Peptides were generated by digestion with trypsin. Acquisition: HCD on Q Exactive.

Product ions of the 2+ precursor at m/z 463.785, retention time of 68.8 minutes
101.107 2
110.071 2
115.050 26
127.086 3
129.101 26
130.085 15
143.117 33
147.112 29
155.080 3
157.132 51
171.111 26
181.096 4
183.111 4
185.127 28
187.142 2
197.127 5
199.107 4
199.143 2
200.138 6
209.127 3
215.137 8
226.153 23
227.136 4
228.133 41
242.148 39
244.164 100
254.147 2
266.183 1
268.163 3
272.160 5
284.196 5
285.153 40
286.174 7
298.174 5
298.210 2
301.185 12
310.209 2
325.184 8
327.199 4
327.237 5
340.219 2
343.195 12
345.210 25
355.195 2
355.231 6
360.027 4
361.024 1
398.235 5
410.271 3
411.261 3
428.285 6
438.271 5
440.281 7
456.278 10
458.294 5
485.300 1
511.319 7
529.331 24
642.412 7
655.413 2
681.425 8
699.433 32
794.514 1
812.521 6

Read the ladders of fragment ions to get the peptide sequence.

Converting the precursor at m/z 463.785 (2+) to neutral mass gives 925.555 Da.

In the y series, reading runs from the C-terminus and begins at water plus a proton (19.018):
y1 147.112: +128.094 = K
y2 244.164: +97.052 = P
y3 345.210: +101.046 = T
y4 458.294: +113.084 = L/I
y5 529.331: +71.037 = A
y6 642.412: +113.081 = L/I
y7 699.433: +57.021 = G
y8 812.521: +113.088 = L/I
MH+ exceeds the last y ion by 114.04, corresponding to a mass that would fit N, or G + G

b series from the N-terminal end, starting value H+ (1.007):
b(n) 115.050: +114.043 = a mass that would fit N, or G + G
b(n) 228.133: +113.083 = L/I
b(n) 285.153: +57.020 = G
b(n) 398.235: +113.082 = L/I

Sequence with mass gaps: [114.043 Da]LGLALTPK. L is written for L/I.

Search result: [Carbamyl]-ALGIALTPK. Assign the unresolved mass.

[Carbamyl]-A accounts for the 114.043 gap (calc. 114.043).
Total: 925.560 Da calculated, 925.555 Da from the precursor.

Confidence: strong
Peak labels: immonium K = 101.107, b1 = 115.050, y1-H2O = 129.101, y1-NH3 = 130.085, LG-CO internal = 143.117, y1 = 147.112, IA-CO internal = 157.132, LG internal = 171.111, TP-H2O internal = 181.096, IA internal = 185.127, LT-CO internal = 187.142, LT-H2O internal = 197.127, TP internal = 199.107, a2 = 200.138, LT internal = 215.137, y2-H2O = 226.153, y2-NH3 = 227.136, b2 = 228.133, GIA internal = 242.148, y2 = 244.164, ALT-H2O internal = 268.163, LGI internal = 284.196, b3 = 285.153, ALT internal = 286.174, IAL internal = 298.210, y3-H2O = 327.199, y3 = 345.210, LGIA internal = 355.231, b4 = 398.235, y4-H2O = 440.281, y4 = 458.294, y5-H2O = 511.319, y5 = 529.331, y6 = 642.412, y7-H2O = 681.425, y7 = 699.433, y8-H2O = 794.514, y8 = 812.521